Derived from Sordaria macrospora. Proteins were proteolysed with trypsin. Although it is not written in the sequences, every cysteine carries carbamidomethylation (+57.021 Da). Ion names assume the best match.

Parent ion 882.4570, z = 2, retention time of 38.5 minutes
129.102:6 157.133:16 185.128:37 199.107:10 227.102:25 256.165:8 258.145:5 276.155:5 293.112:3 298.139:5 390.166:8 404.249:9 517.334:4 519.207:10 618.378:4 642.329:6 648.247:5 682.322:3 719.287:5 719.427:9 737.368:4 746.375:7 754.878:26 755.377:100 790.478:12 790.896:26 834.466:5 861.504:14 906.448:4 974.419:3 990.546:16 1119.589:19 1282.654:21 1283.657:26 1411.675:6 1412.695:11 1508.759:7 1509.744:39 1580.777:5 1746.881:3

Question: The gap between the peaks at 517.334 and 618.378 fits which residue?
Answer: A gap of 101.044 fits threonine (T), residue mass 101.048.

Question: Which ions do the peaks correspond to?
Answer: 185.128 is b2, 754.878 is y13(2+), 1283.657 is y11 isotope, 227.102 is int. PE, 1282.654 is y11, 1119.589 is y10, 157.133 is a2, 990.546 is y9, 861.504 is y8, 199.107 is int. PE-CO, 519.207 is int. PEYE, 404.249 is y3, 719.427 is y6, 256.165 is b3, 390.166 is int. PEY, 1508.759 is y13, 129.102 is y1-H2O, 276.155 is y2, 648.247 is int. PEYEE, 719.287 is int. PEYEEA, 258.145 is y2-H2O, 298.139 is int. APE, 618.378 is y5, 517.334 is y4, 293.112 is int. EY

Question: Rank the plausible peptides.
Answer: {"ALAPEYEEAATTLKEK": "high, 99%"}

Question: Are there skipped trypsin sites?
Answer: n = 1; after K14.

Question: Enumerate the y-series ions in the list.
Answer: y2, y3, y4, y5, y6, y8, y9, y10, y11 and y13.

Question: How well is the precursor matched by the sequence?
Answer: The error is +0.3 ppm, given a calculated m/z of 882.4567.